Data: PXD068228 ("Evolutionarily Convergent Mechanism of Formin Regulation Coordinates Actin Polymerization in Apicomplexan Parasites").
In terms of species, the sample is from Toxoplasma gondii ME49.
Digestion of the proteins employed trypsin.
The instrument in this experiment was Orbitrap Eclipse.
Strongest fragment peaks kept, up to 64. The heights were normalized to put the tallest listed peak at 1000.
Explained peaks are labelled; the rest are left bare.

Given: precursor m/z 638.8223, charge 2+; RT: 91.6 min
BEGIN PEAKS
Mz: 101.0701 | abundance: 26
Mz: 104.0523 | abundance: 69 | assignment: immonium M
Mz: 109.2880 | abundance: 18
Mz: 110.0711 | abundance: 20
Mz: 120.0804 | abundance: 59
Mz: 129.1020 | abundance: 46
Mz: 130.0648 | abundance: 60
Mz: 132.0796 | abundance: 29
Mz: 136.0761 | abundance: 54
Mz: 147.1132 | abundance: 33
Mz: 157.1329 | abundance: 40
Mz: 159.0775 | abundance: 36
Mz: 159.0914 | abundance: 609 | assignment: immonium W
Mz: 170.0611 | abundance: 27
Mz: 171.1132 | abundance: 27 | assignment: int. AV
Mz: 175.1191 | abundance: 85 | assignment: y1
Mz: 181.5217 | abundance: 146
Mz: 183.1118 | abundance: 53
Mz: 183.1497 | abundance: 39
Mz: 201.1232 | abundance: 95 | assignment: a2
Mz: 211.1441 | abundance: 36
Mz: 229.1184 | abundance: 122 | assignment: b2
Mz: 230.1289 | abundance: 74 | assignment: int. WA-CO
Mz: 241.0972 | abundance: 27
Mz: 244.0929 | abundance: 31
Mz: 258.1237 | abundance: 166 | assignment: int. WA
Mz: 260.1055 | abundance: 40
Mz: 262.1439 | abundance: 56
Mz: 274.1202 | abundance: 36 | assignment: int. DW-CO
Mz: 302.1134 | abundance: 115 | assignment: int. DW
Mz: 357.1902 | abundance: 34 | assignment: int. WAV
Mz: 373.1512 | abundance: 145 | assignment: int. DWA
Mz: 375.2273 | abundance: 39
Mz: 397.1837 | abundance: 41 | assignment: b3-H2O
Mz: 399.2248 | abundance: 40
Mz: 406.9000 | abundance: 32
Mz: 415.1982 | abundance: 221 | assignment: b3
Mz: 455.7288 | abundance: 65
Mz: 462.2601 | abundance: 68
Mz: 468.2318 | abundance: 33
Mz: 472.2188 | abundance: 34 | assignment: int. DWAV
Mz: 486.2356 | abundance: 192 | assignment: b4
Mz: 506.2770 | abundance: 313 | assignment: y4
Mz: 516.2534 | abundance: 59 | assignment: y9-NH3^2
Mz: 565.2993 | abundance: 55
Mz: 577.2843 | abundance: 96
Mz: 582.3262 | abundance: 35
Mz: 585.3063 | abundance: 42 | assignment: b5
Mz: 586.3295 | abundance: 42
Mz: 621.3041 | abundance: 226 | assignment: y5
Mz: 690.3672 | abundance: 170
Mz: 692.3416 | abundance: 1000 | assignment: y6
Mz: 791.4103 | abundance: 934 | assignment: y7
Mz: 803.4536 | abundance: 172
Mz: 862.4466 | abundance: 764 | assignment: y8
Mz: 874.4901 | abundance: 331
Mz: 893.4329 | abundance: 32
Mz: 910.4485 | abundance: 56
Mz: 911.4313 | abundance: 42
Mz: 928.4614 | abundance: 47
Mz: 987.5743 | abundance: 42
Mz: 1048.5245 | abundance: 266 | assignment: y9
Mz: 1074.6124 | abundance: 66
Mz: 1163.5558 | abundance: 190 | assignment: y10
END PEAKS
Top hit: LDWAVADMLSR (0.99)
Modified residues: none
Formula: C56H89N15O17S
Calculated mass: 1275.6282 Da
Explained intensity: 71%
Cleavages seen: 8 of 10
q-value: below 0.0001
Protein: Splicesome-associated protein, putative (TGME49_221950, A0A125YUB5)
Species: Toxoplasma gondii
Residues whose order the peaks leave open: M8-S10
Probably co-isolated: QDKPIMQSIALLDSLDK [z=3] - y1 = 147.1132, b2 = 244.0929, y3 = 375.2273, y4 = 462.2601, y5 = 577.2843, b5 = 582.3262, y6 = 690.3672, y7 = 803.4536, y8 = 874.4901, b8 = 928.4614, y9 = 987.5743, y10 = 1074.6124